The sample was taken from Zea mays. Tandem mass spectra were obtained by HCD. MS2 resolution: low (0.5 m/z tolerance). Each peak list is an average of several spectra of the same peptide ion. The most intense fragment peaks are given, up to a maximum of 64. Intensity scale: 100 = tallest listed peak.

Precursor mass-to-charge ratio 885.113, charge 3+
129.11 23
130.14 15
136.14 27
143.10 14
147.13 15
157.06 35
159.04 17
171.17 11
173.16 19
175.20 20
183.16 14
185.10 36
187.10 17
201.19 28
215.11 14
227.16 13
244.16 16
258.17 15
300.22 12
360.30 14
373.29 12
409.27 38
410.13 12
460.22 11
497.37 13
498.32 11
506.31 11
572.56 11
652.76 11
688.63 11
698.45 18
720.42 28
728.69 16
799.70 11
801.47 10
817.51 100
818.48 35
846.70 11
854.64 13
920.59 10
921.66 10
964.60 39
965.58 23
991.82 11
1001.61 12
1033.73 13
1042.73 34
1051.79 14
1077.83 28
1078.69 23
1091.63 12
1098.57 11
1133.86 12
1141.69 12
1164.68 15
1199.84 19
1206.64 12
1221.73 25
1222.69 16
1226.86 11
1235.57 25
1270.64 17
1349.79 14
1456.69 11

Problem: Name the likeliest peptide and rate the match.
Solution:
1. ALADQATQDNFEKGSIFPPFTSIR (almost certain)

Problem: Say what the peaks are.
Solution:
m/z 157.06: a2 or y1-H2O
m/z 175.20: y1
m/z 185.10: b2
m/z 409.27: y7²⁺
m/z 652.76: b12²⁺
m/z 720.42: y6
m/z 817.51: y7
m/z 818.48: y7 iso1
m/z 964.60: y8
m/z 965.58: y8 iso1
m/z 1033.73: y18-H2O²⁺
m/z 1042.73: y18²⁺
m/z 1164.68: y10
m/z 1199.84: y21²⁺
m/z 1221.73: y11
m/z 1222.69: y11 iso1
m/z 1235.57: y22²⁺
m/z 1349.79: y12

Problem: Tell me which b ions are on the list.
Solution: b2 and b12.

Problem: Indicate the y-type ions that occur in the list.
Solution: y1, y6, y7, y8, y10, y11, y12, y18, y21 and y22.

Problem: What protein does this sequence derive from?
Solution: NADP-dependent malic enzyme, chloroplastic (MOD1, P16243), residues 567 to 590.